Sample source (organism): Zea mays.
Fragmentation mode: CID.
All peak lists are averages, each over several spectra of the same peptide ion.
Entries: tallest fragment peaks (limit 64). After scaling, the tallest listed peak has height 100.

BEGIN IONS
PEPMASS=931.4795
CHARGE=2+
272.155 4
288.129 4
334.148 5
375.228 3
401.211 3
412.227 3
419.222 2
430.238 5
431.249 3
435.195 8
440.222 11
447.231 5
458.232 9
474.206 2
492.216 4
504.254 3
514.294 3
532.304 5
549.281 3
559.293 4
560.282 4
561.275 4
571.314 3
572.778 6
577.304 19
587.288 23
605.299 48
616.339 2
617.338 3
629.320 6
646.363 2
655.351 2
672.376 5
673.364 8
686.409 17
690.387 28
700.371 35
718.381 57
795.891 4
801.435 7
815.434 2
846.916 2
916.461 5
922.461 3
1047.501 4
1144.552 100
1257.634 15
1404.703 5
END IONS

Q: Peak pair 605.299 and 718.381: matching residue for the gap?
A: The gap comes to 113.082. The residue that fits is leucine or isoleucine (L/I), residue mass 113.084.

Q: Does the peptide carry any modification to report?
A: Negative.

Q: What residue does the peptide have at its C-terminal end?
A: Arginine (R)

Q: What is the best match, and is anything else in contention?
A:
- GLTWFIPMDDPTLISR, 99%

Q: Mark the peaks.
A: 272.155: b3, 288.129: int. TW, 334.148: int. WF, 375.228: y3, 401.211: int. LTW, 430.238: a4, 431.249: a4 isotope, 435.195: int. TWF, 440.222: b4-H2O, 447.231: int. WFI, 458.232: b4, 572.778: y10++, 577.304: a5, 587.288: b5-H2O, 605.299: b5, 629.320: y11++, 686.409: y6, 690.387: a6, 700.371: b6-H2O, 718.381: b6, 795.891: y13++, 801.435: y7, 815.434: b7, 916.461: y8, 922.461: p-H2O++, 1047.501: y9, 1144.552: y10, 1257.634: y11, 1404.703: y12

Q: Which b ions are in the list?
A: b3, b4, b5, b6 and b7.

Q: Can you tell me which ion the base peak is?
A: The ion y10 gives the peak at m/z 1144.552; it corresponds to the last 10 residues (PMDDPTLISR), charge 1+.

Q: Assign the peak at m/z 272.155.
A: m/z 272.155 represents b3, namely the first 3 residues (GLT), charge 1+.